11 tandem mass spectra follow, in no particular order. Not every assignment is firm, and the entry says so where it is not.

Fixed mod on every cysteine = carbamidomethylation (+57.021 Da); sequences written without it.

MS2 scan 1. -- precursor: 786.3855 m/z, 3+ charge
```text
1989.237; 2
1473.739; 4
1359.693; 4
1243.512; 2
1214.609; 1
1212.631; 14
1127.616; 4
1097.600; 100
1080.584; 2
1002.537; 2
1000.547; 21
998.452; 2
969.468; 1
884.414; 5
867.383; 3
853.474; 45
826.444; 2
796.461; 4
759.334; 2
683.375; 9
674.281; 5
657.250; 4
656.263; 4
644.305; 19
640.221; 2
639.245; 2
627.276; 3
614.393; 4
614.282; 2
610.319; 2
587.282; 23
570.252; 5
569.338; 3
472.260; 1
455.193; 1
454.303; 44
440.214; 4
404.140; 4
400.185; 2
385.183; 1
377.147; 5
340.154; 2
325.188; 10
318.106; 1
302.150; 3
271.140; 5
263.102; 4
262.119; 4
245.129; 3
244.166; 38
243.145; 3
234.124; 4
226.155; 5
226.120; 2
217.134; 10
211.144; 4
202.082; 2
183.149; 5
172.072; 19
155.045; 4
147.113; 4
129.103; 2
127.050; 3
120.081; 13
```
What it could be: {"GNVNSSDPLNFDPFGLNDPLPK": "very strong"}
Modifications: none
Precursor mass error: +0.5 ppm
Share of listed intensity explained: 92%
Bonds covered: 16 of 21
Peak labels:
```text
1989.237; 2 ?
1473.739; 4 y13
1359.693; 4 y12
1243.512; 2 b12-NH3
1214.609; 1 ?
1212.631; 14 y11
1127.616; 4 ?
1097.600; 100 y10
1080.584; 2 y10-NH3
1002.537; 2 ?
1000.547; 21 y9
998.452; 2 b10
969.468; 1 ?
884.414; 5 b9
867.383; 3 b9-NH3
853.474; 45 y8
826.444; 2 ?
796.461; 4 y7
759.334; 2 ?
683.375; 9 y6
674.281; 5 b7
657.250; 4 b7-NH3
656.263; 4 b7-H2O
644.305; 19 int. PFGLND
640.221; 2 ?
639.245; 2 ?
627.276; 3 ?
614.393; 4 ?
614.282; 2 ?
610.319; 2 ?
587.282; 23 int. PLNFD
570.252; 5 ?
569.338; 3 y5
472.260; 1 int. PLNF
455.193; 1 b5-NH3
454.303; 44 y4
440.214; 4 int. DPLN
404.140; 4 int. NSSD
400.185; 2 int. GLND
385.183; 1 b4
377.147; 5 int. NFD
340.154; 2 ?
325.188; 10 int. PLN
318.106; 1 ?
302.150; 3 int. PFG
271.140; 5 b3
263.102; 4 int. FD
262.119; 4 int. NF
245.129; 3 int. PF
244.166; 38 y2
243.145; 3 a3
234.124; 4 int. NF-CO
226.155; 5 y2-H2O
226.120; 2 ?
217.134; 10 int. PF-CO
211.144; 4 int. PL
202.082; 2 int. NS
183.149; 5 int. PL-CO
172.072; 19 b2
155.045; 4 b2-NH3
147.113; 4 y1
129.103; 2 y1-H2O
127.050; 3 ?
120.081; 13 imm(F)
```

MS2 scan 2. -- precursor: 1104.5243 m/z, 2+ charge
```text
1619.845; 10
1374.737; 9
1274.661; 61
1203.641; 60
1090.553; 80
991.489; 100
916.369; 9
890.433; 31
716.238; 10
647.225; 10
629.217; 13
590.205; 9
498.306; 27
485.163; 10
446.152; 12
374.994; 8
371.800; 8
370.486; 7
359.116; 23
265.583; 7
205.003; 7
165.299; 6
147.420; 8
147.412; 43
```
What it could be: {"[Acetyl]-SGDGSGSGSTVALVTGGYDHTIK": "strong"}
Modifications: acetylation on the N-terminus
Precursor mass error: -0.1 ppm
Share of listed intensity explained: 80%
Bonds covered: 10 of 22
Peak labels:
```text
1619.845; 10 ?
1374.737; 9 ?
1274.661; 61 y12
1203.641; 60 y11
1090.553; 80 y10
991.489; 100 y9
916.369; 9 b11-H2O
890.433; 31 y8
716.238; 10 b9-H2O
647.225; 10 b8
629.217; 13 b8-H2O
590.205; 9 b7
498.306; 27 y4
485.163; 10 b6-H2O
446.152; 12 b5
374.994; 8 ?
371.800; 8 ?
370.486; 7 ?
359.116; 23 b4
265.583; 7 ?
205.003; 7 ?
165.299; 6 ?
147.420; 8 ?
147.412; 43 ?
```

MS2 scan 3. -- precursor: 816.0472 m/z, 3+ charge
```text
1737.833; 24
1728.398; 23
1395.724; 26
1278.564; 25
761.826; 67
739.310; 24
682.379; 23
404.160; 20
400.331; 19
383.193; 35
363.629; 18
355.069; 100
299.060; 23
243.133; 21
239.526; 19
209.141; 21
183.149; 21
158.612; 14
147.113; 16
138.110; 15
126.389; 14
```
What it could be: {"IEPIGDVSLPM[Oxidation]ASSQEDNAAEEK": "weak"}
Peak labels:
```text
1737.833; 24 ?
1728.398; 23 ?
1395.724; 26 ?
1278.564; 25 y12
761.826; 67 y14(2+)
739.310; 24 ?
682.379; 23 ?
404.160; 20 ?
400.331; 19 ?
383.193; 35 int. PIGD
363.629; 18 ?
355.069; 100 ?
299.060; 23 ?
243.133; 21 b2
239.526; 19 ?
209.141; 21 ?
183.149; 21 ?
158.612; 14 ?
147.113; 16 y1
138.110; 15 ?
126.389; 14 ?
```

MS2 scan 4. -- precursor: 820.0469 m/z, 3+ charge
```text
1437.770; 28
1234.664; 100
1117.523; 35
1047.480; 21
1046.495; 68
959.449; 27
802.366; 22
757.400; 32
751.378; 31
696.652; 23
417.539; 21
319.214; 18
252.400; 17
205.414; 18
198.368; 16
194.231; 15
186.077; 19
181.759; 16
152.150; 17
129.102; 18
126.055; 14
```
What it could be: {"KENLEHLGGM[Oxidation]SEASSDGTTHSVR": "weak"}
Peak labels:
```text
1437.770; 28 ?
1234.664; 100 ?
1117.523; 35 y11
1047.480; 21 ?
1046.495; 68 y10
959.449; 27 y9
802.366; 22 ?
757.400; 32 y7
751.378; 31 b6
696.652; 23 ?
417.539; 21 ?
319.214; 18 ?
252.400; 17 ?
205.414; 18 ?
198.368; 16 ?
194.231; 15 ?
186.077; 19 ?
181.759; 16 ?
152.150; 17 ?
129.102; 18 ?
126.055; 14 ?
```

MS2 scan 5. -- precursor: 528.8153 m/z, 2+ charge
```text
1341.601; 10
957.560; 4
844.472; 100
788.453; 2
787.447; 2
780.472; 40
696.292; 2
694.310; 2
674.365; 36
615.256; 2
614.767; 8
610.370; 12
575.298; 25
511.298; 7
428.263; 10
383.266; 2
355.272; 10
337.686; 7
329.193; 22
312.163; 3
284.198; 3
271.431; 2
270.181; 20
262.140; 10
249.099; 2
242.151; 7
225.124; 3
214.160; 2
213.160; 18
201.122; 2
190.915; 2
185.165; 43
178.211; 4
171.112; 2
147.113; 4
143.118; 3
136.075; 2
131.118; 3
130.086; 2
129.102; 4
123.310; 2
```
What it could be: {"VLGLVM[Oxidation]VPGR": "very strong"}
Modifications: oxidation on M6
Precursor mass error: -0.1 ppm
Share of listed intensity explained: 83%
Bonds covered: 7 of 9
Peak labels:
```text
1341.601; 10 ?
957.560; 4 y9
844.472; 100 y8
788.453; 2 y7 M+1
787.447; 2 y7
780.472; 40 y8-CH4SO
696.292; 2 ?
694.310; 2 ?
674.365; 36 y6
615.256; 2 ?
614.767; 8 ?
610.370; 12 y6-CH4SO
575.298; 25 y5
511.298; 7 y5-CH4SO
428.263; 10 y4
383.266; 2 b4
355.272; 10 a4
337.686; 7 y6(2+)
329.193; 22 y3
312.163; 3 y3-NH3
284.198; 3 int. LGL
271.431; 2 ?
270.181; 20 b3
262.140; 10 ?
249.099; 2 ?
242.151; 7 ?
225.124; 3 ?
214.160; 2 ?
213.160; 18 b2
201.122; 2 ?
190.915; 2 ?
185.165; 43 a2
178.211; 4 ?
171.112; 2 int. LG
147.113; 4 ?
143.118; 3 int. LG-CO
136.075; 2 ?
131.118; 3 ?
130.086; 2 ?
129.102; 4 ?
123.310; 2 ?
```

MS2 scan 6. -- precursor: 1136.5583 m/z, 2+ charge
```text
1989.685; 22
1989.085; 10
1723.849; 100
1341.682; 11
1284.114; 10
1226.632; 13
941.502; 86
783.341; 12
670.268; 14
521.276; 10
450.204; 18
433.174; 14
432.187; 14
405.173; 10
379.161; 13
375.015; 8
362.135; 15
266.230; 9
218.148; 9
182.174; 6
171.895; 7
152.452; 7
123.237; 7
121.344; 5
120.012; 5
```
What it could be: {"QSYAVPADVDGDIPNTNSPIAK": "strong"}
Modifications: none
Precursor mass error: +0.1 ppm
Share of listed intensity explained: 67%
Bonds covered: 7 of 21
Peak labels:
```text
1989.685; 22 ?
1989.085; 10 ?
1723.849; 100 y17
1341.682; 11 y13
1284.114; 10 ?
1226.632; 13 y12
941.502; 86 y9
783.341; 12 ?
670.268; 14 ?
521.276; 10 ?
450.204; 18 b4
433.174; 14 b4-NH3
432.187; 14 b4-H2O
405.173; 10 ?
379.161; 13 b3
375.015; 8 ?
362.135; 15 b3-NH3
266.230; 9 ?
218.148; 9 y2
182.174; 6 ?
171.895; 7 ?
152.452; 7 ?
123.237; 7 ?
121.344; 5 ?
120.012; 5 ?
```

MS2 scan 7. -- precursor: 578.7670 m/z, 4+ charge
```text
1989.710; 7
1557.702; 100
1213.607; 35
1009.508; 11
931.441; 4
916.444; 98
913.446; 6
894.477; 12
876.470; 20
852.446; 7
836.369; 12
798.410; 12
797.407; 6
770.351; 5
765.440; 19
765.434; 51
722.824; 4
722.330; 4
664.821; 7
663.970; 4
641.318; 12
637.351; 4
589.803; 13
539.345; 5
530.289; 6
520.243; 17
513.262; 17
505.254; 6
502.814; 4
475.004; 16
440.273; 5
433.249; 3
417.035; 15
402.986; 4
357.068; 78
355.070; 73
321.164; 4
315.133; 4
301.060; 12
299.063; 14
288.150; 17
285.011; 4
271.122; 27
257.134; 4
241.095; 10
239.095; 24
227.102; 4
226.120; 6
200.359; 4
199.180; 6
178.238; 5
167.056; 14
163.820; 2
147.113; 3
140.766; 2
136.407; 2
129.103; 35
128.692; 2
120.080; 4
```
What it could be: {"MRPQQNGGDDGFDEPEVHRK": "very strong"}
Modifications: none
Precursor mass error: -0.5 ppm
Share of listed intensity explained: 43%
Bonds covered: 13 of 19
Peak labels:
```text
1989.710; 7 ?
1557.702; 100 y14
1213.607; 35 y10
1009.508; 11 y8
931.441; 4 ?
916.444; 98 ?
913.446; 6 ?
894.477; 12 y7
876.470; 20 y7-H2O
852.446; 7 ?
836.369; 12 y15(2+)
798.410; 12 ?
797.407; 6 ?
770.351; 5 y14-H2O(2+)
765.440; 19 ?
765.434; 51 y6
722.824; 4 ?
722.330; 4 y12(2+)
664.821; 7 y11(2+)
663.970; 4 ?
641.318; 12 b5
637.351; 4 ?
589.803; 13 ?
539.345; 5 y4
530.289; 6 ?
520.243; 17 ?
513.262; 17 b4
505.254; 6 y8(2+)
502.814; 4 ?
475.004; 16 ?
440.273; 5 y3
433.249; 3 ?
417.035; 15 ?
402.986; 4 ?
357.068; 78 ?
355.070; 73 ?
321.164; 4 b5(2+)
315.133; 4 ?
301.060; 12 ?
299.063; 14 ?
288.150; 17 b2
285.011; 4 ?
271.122; 27 b2-NH3
257.134; 4 b4(2+)
241.095; 10 ?
239.095; 24 ?
227.102; 4 ?
226.120; 6 ?
200.359; 4 ?
199.180; 6 ?
178.238; 5 ?
167.056; 14 ?
163.820; 2 ?
147.113; 3 y1
140.766; 2 ?
136.407; 2 ?
129.103; 35 y1-H2O
128.692; 2 ?
120.080; 4 imm(F)
```

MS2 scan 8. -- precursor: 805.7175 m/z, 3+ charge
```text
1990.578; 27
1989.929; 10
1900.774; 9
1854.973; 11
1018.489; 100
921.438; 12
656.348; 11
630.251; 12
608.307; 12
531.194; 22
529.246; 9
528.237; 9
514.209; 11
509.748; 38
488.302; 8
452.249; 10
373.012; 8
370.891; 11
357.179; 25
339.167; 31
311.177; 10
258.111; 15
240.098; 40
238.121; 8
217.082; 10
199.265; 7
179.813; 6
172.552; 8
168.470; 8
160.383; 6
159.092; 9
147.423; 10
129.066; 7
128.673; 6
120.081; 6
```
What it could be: {"EQVLWLDPASEEPCSGEVLEK": "strong"}
Modifications: only the fixed ones
Precursor mass error: -0.2 ppm
Share of listed intensity explained: 57%
Bonds covered: 6 of 20
Peak labels:
```text
1990.578; 27 ?
1989.929; 10 ?
1900.774; 9 ?
1854.973; 11 ?
1018.489; 100 y9
921.438; 12 y8
656.348; 11 b5
630.251; 12 ?
608.307; 12 ?
531.194; 22 ?
529.246; 9 ?
528.237; 9 ?
514.209; 11 ?
509.748; 38 y9(2+)
488.302; 8 y4
452.249; 10 b4-H2O
373.012; 8 ?
370.891; 11 ?
357.179; 25 b3
339.167; 31 b3-H2O
311.177; 10 ?
258.111; 15 b2
240.098; 40 b2-H2O
238.121; 8 ?
217.082; 10 int. SE
199.265; 7 ?
179.813; 6 ?
172.552; 8 ?
168.470; 8 ?
160.383; 6 ?
159.092; 9 imm(W)
147.423; 10 ?
129.066; 7 ?
128.673; 6 ?
120.081; 6 ?
```

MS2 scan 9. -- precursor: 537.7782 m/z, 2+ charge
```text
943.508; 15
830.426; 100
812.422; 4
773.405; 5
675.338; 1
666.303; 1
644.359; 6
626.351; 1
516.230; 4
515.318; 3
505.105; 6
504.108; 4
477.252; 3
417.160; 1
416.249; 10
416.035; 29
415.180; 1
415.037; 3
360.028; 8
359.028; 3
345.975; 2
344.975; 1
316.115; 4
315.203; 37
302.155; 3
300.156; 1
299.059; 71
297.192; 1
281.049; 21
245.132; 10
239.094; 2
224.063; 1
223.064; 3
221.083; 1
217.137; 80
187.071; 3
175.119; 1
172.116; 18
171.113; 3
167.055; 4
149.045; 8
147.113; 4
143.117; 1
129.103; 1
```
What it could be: {"MIGEEVTPAK": "very strong"}
Modifications: none
Precursor mass error: -0.8 ppm
Share of listed intensity explained: 60%
Bonds covered: 8 of 9
Peak labels:
```text
943.508; 15 y9
830.426; 100 y8
812.422; 4 y8-H2O
773.405; 5 y7
675.338; 1 ?
666.303; 1 ?
644.359; 6 y6
626.351; 1 y6-H2O
516.230; 4 ?
515.318; 3 y5
505.105; 6 ?
504.108; 4 ?
477.252; 3 ?
417.160; 1 ?
416.249; 10 y4
416.035; 29 ?
415.180; 1 int. GEEV
415.037; 3 ?
360.028; 8 ?
359.028; 3 ?
345.975; 2 ?
344.975; 1 ?
316.115; 4 int. GEE
315.203; 37 y3
302.155; 3 b3
300.156; 1 int. IGE
299.059; 71 ?
297.192; 1 y3-H2O
281.049; 21 ?
245.132; 10 b2
239.094; 2 ?
224.063; 1 ?
223.064; 3 ?
221.083; 1 ?
217.137; 80 a2
187.071; 3 int. GE
175.119; 1 ?
172.116; 18 ?
171.113; 3 int. IG
167.055; 4 ?
149.045; 8 ?
147.113; 4 y1
143.117; 1 int. IG-CO
129.103; 1 y1-H2O
```

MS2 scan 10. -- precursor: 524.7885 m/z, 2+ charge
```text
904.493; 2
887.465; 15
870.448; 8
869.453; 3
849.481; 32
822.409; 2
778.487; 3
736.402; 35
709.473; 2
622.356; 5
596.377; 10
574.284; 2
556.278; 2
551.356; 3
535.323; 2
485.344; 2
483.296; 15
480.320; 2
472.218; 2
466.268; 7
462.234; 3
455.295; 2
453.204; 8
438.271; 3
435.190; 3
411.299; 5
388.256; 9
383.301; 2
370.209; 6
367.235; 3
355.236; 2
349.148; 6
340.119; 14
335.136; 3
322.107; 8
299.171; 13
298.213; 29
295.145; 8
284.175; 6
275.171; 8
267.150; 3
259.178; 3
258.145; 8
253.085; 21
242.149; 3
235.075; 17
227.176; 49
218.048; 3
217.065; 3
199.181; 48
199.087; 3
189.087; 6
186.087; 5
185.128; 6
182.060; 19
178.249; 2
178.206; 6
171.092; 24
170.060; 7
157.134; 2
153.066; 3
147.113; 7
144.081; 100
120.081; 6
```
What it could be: {"LLALGQLSM[Oxidation]S": "very strong"}
Modifications: oxidation on M9
Precursor mass error: -0.9 ppm
Share of listed intensity explained: 39%
Bonds covered: 6 of 9
Peak labels:
```text
904.493; 2 ?
887.465; 15 ?
870.448; 8 ?
869.453; 3 ?
849.481; 32 ?
822.409; 2 y8
778.487; 3 b8-H2O
736.402; 35 ?
709.473; 2 b7
622.356; 5 ?
596.377; 10 b6
574.284; 2 y6-CH4SO
556.278; 2 ?
551.356; 3 ?
535.323; 2 ?
485.344; 2 ?
483.296; 15 ?
480.320; 2 ?
472.218; 2 ?
466.268; 7 ?
462.234; 3 ?
455.295; 2 ?
453.204; 8 y4
438.271; 3 ?
435.190; 3 y4-H2O
411.299; 5 b4
388.256; 9 ?
383.301; 2 a4
370.209; 6 int. ALGQ
367.235; 3 ?
355.236; 2 int. LALG
349.148; 6 ?
340.119; 14 y3
335.136; 3 ?
322.107; 8 y3-H2O
299.171; 13 int. LGQ
298.213; 29 b3
295.145; 8 ?
284.175; 6 ?
275.171; 8 ?
267.150; 3 ?
259.178; 3 ?
258.145; 8 ?
253.085; 21 y2
242.149; 3 int. ALG
235.075; 17 y2-H2O
227.176; 49 b2
218.048; 3 ?
217.065; 3 ?
199.181; 48 a2
199.087; 3 ?
189.087; 6 y2-CH4SO
186.087; 5 ?
185.128; 6 ?
182.060; 19 ?
178.249; 2 ?
178.206; 6 ?
171.092; 24 ?
170.060; 7 ?
157.134; 2 ?
153.066; 3 ?
147.113; 7 ?
144.081; 100 ?
120.081; 6 ?
```

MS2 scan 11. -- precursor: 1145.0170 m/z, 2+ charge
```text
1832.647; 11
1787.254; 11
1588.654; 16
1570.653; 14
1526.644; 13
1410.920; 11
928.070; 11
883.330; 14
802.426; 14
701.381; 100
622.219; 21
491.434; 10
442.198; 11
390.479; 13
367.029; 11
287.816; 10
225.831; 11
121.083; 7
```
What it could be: {"[Gln->pyro-Glu]-QSGNDHSSSFDQTLTPQDTLK": "weak"}
Peak labels:
```text
1832.647; 11 ?
1787.254; 11 ?
1588.654; 16 b15
1570.653; 14 b15-H2O
1526.644; 13 ?
1410.920; 11 ?
928.070; 11 ?
883.330; 14 b9
802.426; 14 y7
701.381; 100 y6
622.219; 21 b6
491.434; 10 ?
442.198; 11 ?
390.479; 13 ?
367.029; 11 ?
287.816; 10 ?
225.831; 11 ?
121.083; 7 ?
```

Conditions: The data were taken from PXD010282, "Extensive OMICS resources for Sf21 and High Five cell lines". The study's record names Spodoptera frugiperda and Trichoplusia ni. Protease for the digest: trypsin. The peak lists were processed by MaxQuant, which moves fragments of known charge to their 1+ m/z.